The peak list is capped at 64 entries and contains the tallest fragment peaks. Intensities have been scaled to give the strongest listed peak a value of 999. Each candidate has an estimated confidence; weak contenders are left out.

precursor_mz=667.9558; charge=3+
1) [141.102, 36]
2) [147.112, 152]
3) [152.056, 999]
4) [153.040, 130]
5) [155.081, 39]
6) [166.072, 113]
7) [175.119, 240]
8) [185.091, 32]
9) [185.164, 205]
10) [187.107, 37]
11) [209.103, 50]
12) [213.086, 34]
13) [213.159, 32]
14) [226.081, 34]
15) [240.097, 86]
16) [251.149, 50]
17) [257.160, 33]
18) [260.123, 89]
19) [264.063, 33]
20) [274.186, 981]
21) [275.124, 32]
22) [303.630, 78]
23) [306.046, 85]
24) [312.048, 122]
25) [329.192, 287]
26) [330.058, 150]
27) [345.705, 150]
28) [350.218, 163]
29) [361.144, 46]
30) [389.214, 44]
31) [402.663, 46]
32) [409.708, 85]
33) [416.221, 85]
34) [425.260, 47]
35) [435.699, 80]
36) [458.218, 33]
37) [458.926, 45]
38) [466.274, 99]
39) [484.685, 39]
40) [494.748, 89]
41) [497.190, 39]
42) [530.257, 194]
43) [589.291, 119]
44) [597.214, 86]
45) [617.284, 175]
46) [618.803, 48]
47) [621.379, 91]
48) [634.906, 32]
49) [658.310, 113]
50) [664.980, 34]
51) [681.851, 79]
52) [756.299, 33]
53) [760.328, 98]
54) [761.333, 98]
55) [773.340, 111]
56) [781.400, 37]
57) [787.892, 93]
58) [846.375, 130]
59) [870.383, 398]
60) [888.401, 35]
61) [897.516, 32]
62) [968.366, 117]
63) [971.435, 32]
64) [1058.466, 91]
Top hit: VLHAQC[Carbamidomethyl]HSTPDS[Phospho]AEDVR
How sure: very strong, 99%
Intensity explained: 39%
Bonds covered: 8 of 16
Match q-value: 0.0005
Source protein: Alpha-2-HS-glycoprotein (Ahsg, P24090)
Residues: 127-143
Measured neutral mass: 2000.846 Da
Explained peaks: 274.19 [y2] | 870.38 [y8-H3PO4] | 175.12 [y1] | 185.16 [a2] | 350.22 [b3] | 589.29 [y5] | 968.37 [y8] | 658.31 [y6-H3PO4] | 773.34 [y7-H3PO4] | 1058.47 [y10-H3PO4] | 435.70 [y8-H3PO4^2] | 389.21 [y3] | 484.69 [y8^2] | 497.19 [internal HAQC[Carbamidomethyl]] | 458.22 [b8-H2O^2] | 756.30 [y6] | 257.16 [y2-NH3] | 213.16 [b2] | 971.44 [y9-H3PO4]

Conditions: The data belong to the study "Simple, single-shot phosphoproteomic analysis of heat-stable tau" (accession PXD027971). Species in the dataset: Macaca mulatta and Rattus norvegicus. Digest: trypsin. Instrument = Q Exactive.